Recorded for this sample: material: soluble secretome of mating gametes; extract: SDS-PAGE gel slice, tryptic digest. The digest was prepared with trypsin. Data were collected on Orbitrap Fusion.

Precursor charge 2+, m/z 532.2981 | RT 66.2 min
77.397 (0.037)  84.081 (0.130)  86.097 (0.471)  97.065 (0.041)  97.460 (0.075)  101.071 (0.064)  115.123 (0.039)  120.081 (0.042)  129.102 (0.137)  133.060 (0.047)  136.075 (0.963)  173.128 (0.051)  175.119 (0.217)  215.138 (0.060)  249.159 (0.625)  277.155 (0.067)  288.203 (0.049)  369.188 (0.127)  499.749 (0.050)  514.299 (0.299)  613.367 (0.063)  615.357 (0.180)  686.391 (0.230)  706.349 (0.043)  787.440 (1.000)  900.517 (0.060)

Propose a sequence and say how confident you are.
YLTANNLVR (0.99)

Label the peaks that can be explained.
y7+ (787.440); Imm-Y (136.075); a2+ (249.159); Imm-L/I (86.097); y6+ (686.391); y1+ (175.119); y5+ (615.357); b2+ (277.155); y8+ (900.517); LT internal (215.138)

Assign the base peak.
Peak at m/z 787.440, assigned y7+: the last 7 residues (TANNLVR), charge 1+.

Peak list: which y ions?
y1, y5, y6, y7 and y8.

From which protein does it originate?
Thioredoxin reductase (CHLRE_01g054150v5, A0A2K3E888), residues 365 to 373.